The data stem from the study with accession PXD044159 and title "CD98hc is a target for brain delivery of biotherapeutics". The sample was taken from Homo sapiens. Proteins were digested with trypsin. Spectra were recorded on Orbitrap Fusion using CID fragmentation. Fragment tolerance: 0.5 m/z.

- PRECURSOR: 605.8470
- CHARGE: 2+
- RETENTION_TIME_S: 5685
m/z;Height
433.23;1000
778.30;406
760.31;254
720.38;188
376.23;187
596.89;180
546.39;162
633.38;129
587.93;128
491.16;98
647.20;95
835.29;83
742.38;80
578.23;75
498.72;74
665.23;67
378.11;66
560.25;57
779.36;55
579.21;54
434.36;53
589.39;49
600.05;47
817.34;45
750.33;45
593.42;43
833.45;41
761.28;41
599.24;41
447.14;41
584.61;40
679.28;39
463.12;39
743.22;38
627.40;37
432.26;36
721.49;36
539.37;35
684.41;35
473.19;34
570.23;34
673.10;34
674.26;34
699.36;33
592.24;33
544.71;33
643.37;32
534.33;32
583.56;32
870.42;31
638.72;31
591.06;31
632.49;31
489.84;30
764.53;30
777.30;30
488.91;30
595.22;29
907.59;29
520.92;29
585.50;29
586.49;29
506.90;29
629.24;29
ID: VDYLSSLGK[+229.1629]
Assignment confidence: 0.99
Formula: C52[13C]4H92N11[15N]O17 | Theoretical neutral mass: 1209.6808 Da | Backbone bonds with an ion: 6 of 8 | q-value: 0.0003 | From protein: Flotillin-2 (FLOT2, Q14254) | Protein's organism: Homo sapiens | Precursor neutral mass: 1209.679 Da
Assignments:
- 433.23: y2
- 778.30: b7
- 760.31: b7-H2O
- 720.38: y5
- 376.23: y1
- 596.89: prec-H2O++
- 546.39: y3
- 633.38: y4
- 491.16: b4
- 647.20: b6-H2O
- 835.29: b8
- 578.23: b5
- 665.23: b6
- 378.11: b3
- 560.25: b5-H2O
- 779.36: b7 13C
- 434.36: y2 13C
- 817.34: b8-H2O
- 833.45: y6
- 761.28: b7-H2O 13C
- 721.49: y5 13C
- 473.19: b4-H2O